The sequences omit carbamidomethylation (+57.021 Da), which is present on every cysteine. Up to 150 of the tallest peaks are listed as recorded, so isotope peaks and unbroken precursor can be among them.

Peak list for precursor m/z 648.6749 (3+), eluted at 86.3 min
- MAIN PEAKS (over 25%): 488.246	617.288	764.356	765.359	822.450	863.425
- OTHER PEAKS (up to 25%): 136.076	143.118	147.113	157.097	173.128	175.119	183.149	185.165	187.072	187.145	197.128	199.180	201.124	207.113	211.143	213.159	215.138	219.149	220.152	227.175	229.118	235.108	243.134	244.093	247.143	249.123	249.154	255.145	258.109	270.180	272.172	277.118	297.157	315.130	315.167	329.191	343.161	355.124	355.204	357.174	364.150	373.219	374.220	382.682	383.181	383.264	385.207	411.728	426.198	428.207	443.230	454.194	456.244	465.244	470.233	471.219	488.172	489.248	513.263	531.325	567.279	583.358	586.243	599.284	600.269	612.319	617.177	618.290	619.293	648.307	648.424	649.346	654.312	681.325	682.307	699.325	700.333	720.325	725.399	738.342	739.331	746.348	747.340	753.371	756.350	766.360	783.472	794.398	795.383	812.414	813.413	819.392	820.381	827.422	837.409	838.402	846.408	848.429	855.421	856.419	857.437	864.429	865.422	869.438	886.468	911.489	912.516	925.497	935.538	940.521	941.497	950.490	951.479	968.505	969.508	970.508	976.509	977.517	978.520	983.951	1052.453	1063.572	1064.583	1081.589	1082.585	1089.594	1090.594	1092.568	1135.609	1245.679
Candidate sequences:
1. GVLDQGEGVLIVFEDTPR (prob. 0.99)
Explained intensity: 71%
Backbone bonds with an ion: 15 of 17
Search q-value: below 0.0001
Source protein: PCI domain-containing protein (A0A7M6UV03)
Protein positions: 377-394
Organism: Nasonia vitripennis
Residues the ladder does not order: G1-V2, G6-E7
Fragment ions: 157.097 -> b2, 175.119 -> y1, 185.165 -> int. VL-CO, 187.072 -> int. GE, 199.180 -> int. LI-CO, 201.124 -> int. LD-CO, 213.159 -> int. VL, 219.149 -> int. VF-CO, 220.152 -> int. VF-CO 13C, 227.175 -> int. LI, 229.118 -> int. LD, 244.093 -> int. DQ, 247.143 -> int. VF, 249.123 -> int. FE-CO, 255.145 -> y2-NH3, 270.180 -> b3, 272.172 -> y2, 277.118 -> int. FE, 315.130 -> int. QGE, 343.161 -> int. GEGV, 355.204 -> y3-H2O, 357.174 -> int. LDQ, 373.219 -> y3, 374.220 -> y3 13C, 382.682 -> y6^2, 383.181 -> y6^2 13C, 383.264 -> int. GVLI, 385.207 -> b4, 456.244 -> int. VLDQ, 470.233 -> y4-H2O, 471.219 -> y4-NH3, 488.246 -> y4, 489.248 -> y4 13C, 513.263 -> b5, 617.288 -> y5, 618.290 -> y5 13C, 619.293 -> y5 13C2, 681.325 -> b7-H2O, 682.307 -> b7-NH3, 699.325 -> b7, 700.333 -> b7 13C, 738.342 -> b8-H2O, 739.331 -> b8-NH3, 746.348 -> y6-H2O, 756.350 -> b8, 764.356 -> y6, 765.359 -> y6 13C, 766.360 -> y6 13C2, 827.422 -> a9, 837.409 -> b9-H2O, 855.421 -> b9, 856.419 -> b9 13C, 863.425 -> y7, 864.429 -> y7 13C, 950.490 -> b10-H2O, 951.479 -> b10-NH3, 968.505 -> b10, 969.508 -> b10 13C, 970.508 -> b10 13C2, 976.509 -> y8, 977.517 -> y8 13C, 978.520 -> y8 13C2, 1063.572 -> b11-H2O, 1081.589 -> b11, 1082.585 -> b11 13C, 1089.594 -> y9, 1090.594 -> y9 13C, 1245.679 -> y11

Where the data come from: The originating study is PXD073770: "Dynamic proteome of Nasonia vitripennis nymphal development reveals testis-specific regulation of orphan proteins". Organism: Nasonia vitripennis. Proteolytic enzyme: trypsin. Tandem mass spectra were obtained on Q Exactive HF.